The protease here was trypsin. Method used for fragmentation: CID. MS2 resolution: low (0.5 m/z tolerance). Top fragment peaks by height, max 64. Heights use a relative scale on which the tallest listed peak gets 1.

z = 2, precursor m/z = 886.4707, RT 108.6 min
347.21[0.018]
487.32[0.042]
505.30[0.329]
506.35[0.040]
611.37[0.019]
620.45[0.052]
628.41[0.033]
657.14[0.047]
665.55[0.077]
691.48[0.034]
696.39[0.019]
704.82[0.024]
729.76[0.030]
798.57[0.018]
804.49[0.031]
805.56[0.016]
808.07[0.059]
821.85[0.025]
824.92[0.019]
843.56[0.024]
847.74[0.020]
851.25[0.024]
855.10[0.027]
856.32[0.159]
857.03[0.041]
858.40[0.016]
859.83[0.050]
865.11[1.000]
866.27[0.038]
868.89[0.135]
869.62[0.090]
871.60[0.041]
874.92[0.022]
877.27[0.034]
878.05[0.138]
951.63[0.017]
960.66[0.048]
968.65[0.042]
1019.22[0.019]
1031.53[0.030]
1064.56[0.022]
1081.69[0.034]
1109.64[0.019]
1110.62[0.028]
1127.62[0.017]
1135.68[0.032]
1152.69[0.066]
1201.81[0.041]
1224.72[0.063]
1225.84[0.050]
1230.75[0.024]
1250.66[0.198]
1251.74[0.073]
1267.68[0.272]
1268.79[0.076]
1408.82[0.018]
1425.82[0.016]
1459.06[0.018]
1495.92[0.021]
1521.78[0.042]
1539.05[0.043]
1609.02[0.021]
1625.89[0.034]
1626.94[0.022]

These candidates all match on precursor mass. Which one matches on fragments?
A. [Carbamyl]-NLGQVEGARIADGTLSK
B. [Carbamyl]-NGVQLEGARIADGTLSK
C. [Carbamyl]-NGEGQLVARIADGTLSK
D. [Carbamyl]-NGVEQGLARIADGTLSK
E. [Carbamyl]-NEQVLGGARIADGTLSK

D, which is [Carbamyl]-NGVEQGLARIADGTLSK. Matched b and y ions: 15 for A, 18 for B, 15 for C, 20 for D and 15 for E.

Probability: 85%
Matched peaks:
ion	m/z
y5	505.30
y6	620.45
y7	691.48
y8	804.49
y9	960.66
y10	1031.53
y12	1201.81
y13++	665.55
y16++	808.07
b6	628.41
b9	968.65
b10	1081.69
b11	1152.69
b12	1267.68
b14	1425.82
b15	1539.05
b16	1625.89
y5-H2O	487.32
b6-NH3	611.37
b10-NH3	1064.56
b11-NH3	1135.68
b12-NH3	1250.66
b14-NH3	1408.82
b15-NH3	1521.78
b16-NH3	1609.02
y5 isotope	506.35
y8 isotope	805.56
b12-NH3 isotope	1251.74
b12 isotope	1268.79
b16 isotope	1626.94